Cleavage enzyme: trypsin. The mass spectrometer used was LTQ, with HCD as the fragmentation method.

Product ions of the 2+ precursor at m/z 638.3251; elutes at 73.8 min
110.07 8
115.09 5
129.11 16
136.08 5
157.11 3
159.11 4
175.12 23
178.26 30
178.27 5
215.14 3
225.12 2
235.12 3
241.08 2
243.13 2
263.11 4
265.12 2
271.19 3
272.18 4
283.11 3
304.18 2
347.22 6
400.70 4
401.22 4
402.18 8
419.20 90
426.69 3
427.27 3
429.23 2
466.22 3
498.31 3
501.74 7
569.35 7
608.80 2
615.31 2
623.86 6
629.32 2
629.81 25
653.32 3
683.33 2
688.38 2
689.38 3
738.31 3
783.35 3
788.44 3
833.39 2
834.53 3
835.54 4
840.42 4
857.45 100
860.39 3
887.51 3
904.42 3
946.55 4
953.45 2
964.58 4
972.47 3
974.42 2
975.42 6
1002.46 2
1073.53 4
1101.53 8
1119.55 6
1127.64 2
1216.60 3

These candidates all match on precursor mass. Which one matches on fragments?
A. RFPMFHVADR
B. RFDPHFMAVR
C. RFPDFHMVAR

Candidate B. The matched b and y ions number 5 for A, 13 for B and 7 for C.

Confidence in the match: almost certain
Annotated peaks:
110.07 → imm. H
157.11 → y1-H2O+
175.12 → y1+
235.12 → internal PH
304.18 → b2+
400.70 → b6++
402.18 → b3-NH3+
419.20 → b3+
429.23 → y7++
466.22 → b7++
501.74 → b8++
629.32 → precursor-H2O++
629.81 → precursor-NH3++
653.32 → b5+
683.33 → internal PHFMAV
840.42 → y7-NH3+
857.45 → y7+
972.47 → y8+
1002.46 → b8+
1073.53 → a9+
1101.53 → b9+
1119.55 → y9+